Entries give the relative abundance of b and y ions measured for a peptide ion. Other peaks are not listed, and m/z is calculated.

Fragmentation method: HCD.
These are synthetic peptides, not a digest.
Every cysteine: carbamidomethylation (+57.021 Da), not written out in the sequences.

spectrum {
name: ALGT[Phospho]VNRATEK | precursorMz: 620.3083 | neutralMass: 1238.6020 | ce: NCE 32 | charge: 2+
ProductMz, intensity, annotation
147.113, 68, y1
185.128, 83, b2
242.150, 21, b3
276.155, 32, y2
377.203, 19, y3
409.230, 9, y7++
423.164, 3, b4
448.240, 16, y4
528.248, 30, y9++
584.790, 32, y10++
604.341, 15, y5
718.384, 100, y6
792.376, 9, b7
817.453, 77, y7
863.414, 10, b8
1055.488, 25, y9
1093.504, 20, b10
}

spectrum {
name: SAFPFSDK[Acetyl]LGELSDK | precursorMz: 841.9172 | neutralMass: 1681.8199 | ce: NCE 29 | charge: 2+
ProductMz, intensity, annotation
147.113, 5, y1
159.076, 8, b2
262.140, 4, y2
306.145, 8, b3
349.172, 11, y3
403.198, 3, b4
462.256, 9, y4
591.298, 3, y5
640.822, 3, y11++
648.320, 19, y6
689.348, 100, y12++
761.404, 10, y7
762.883, 25, y13++
931.509, 10, y8
1046.536, 10, y9
1133.568, 26, y10
1280.637, 12, y11
1377.690, 31, y12
}

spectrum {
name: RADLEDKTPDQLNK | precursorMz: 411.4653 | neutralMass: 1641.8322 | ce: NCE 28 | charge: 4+
ProductMz, intensity, annotation
147.113, 15, y1
228.146, 3, b2
261.156, 14, y2
343.172, 100, b3
374.240, 13, y3
456.257, 51, b4
465.238, 8, b8++
502.298, 7, y4
529.777, 17, y9++
571.278, 8, b10++
585.299, 18, b5
594.299, 3, y10++
617.325, 2, y5
700.326, 3, b6
714.378, 24, y6
815.426, 11, y7
828.421, 3, b7
}

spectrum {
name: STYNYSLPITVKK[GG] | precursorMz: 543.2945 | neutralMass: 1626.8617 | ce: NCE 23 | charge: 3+
ProductMz, intensity, annotation
189.087, 11, b2
261.156, 2, y1
295.187, 3, y4++
389.251, 5, y2
400.255, 100, y6++
456.797, 6, y7++
466.193, 4, b4
488.319, 6, y3
500.313, 3, y8++
581.845, 7, y9++
589.367, 30, y4
629.257, 4, b5
638.867, 6, y10++
702.451, 10, y5
716.289, 8, b6
720.398, 20, y11++
799.504, 51, y6
829.373, 14, b7
912.588, 1, y7
926.425, 2, b8
999.620, 3, y8
1162.683, 1, y9
}

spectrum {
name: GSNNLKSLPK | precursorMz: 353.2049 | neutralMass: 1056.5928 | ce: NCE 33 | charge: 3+
ProductMz, intensity, annotation
145.061, 10, b2
147.113, 30, y1
244.166, 100, y2
286.692, 2, y5++
343.234, 3, y6++
357.250, 7, y3
400.255, 8, y7++
444.282, 24, y4
457.277, 7, y8++
500.793, 1, y9++
572.377, 21, y5
685.461, 10, y6
799.504, 4, y7
}

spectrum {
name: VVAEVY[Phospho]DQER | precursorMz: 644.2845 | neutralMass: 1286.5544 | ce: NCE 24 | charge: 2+
ProductMz, intensity, annotation
175.119, 4, y1
199.144, 52, b2
270.181, 18, b3
304.162, 2, y2
399.224, 19, b4
432.220, 4, y3
445.176, 13, y6++
498.292, 7, b5
509.698, 8, y7++
545.216, 55, y8++
547.247, 7, y4
594.750, 12, y9++
741.322, 2, b6
790.277, 43, y5
889.345, 39, y6
984.407, 4, b8
1018.388, 18, y7
1089.425, 100, y8
1188.493, 3, y9
}

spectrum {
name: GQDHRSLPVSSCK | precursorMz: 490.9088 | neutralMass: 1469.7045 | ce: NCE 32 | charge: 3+
ProductMz, intensity, annotation
147.113, 14, y1
186.087, 21, b2
297.641, 12, b5++
301.114, 4, b3
307.143, 26, y2
339.168, 55, y6++
341.157, 41, b6++
394.175, 16, y3
397.699, 43, b7++
438.173, 2, b4
446.225, 17, b8++
481.208, 74, y4
495.759, 8, b9++
517.277, 8, y9++
539.275, 6, b10++
580.276, 35, y5
582.791, 4, b11++
585.806, 56, y10++
594.274, 3, b5
643.320, 44, y11++
677.329, 100, y6
681.306, 11, b6
790.413, 2, y7
794.390, 37, b7
877.445, 3, y8
}

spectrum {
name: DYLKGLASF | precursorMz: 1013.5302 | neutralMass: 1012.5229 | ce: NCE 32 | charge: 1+
ProductMz, intensity, annotation
166.086, 2, y1
253.118, 6, y2
279.098, 100, b2
324.155, 2, y3
392.182, 36, b3
520.277, 11, b4
577.298, 54, b5
622.356, 54, y6
690.382, 38, b6
735.440, 12, y7
761.419, 25, b7
848.451, 9, b8
898.503, 4, y8
}

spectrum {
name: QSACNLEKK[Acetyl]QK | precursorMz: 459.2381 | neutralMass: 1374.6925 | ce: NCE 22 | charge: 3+
ProductMz, intensity, annotation
147.113, 3, y1
216.098, 3, b2
275.171, 2, y2
287.135, 13, b3
287.190, 11, y4++
351.711, 12, y5++
408.253, 22, y6++
465.274, 89, y7++
545.290, 100, y8++
573.372, 8, y4
580.808, 86, y9++
624.324, 38, y10++
702.414, 10, y5
}

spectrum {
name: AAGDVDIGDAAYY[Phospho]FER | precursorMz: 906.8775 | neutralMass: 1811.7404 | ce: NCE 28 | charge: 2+
ProductMz, intensity, annotation
143.081, 3, b2
175.119, 6, y1
315.130, 21, b4
414.198, 8, b5
451.230, 3, y3
529.225, 19, b6
642.309, 9, b7
694.260, 8, y4
814.358, 2, b9
857.323, 14, y5
928.360, 21, y6
999.397, 25, y7
1114.424, 14, y8
1171.446, 100, y9
1284.530, 24, y10
1399.557, 37, y11
1498.625, 2, y12
}

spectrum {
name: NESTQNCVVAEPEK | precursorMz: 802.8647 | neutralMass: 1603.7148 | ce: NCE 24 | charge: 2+
ProductMz, intensity, annotation
147.113, 4, y1
244.093, 50, b2
276.155, 2, y2
331.125, 11, b3
373.208, 100, y3
432.173, 3, b4
502.251, 24, y4
560.231, 5, b5
573.288, 41, y5
587.282, 5, y10++
637.806, 4, y11++
672.356, 25, y6
674.274, 5, b6
681.322, 15, y12++
745.843, 4, y13++
771.425, 13, y7
834.305, 3, b7
931.455, 17, y8
933.373, 5, b8
1032.442, 8, b9
1045.498, 35, y9
1103.479, 5, b10
1173.557, 21, y10
1232.521, 15, b11
1274.604, 20, y11
1361.637, 33, y12
1458.617, 1, b13
}

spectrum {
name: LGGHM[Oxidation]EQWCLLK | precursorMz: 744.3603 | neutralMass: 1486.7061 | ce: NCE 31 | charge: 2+
ProductMz, intensity, annotation
147.113, 100, y1
171.113, 12, b2
260.197, 78, y2
365.193, 64, b4
373.281, 37, y3
478.208, 20, b8++
512.229, 24, b5
533.312, 49, y4
558.224, 36, b9++
614.766, 17, b10++
630.797, 56, y9++
641.271, 14, b6
659.308, 47, y10++
687.818, 80, y11++
719.391, 46, y5
769.330, 32, b7
847.449, 39, y6
955.409, 44, b8
976.492, 54, y7
1115.440, 39, b9
1123.527, 44, y8
1228.524, 34, b10
}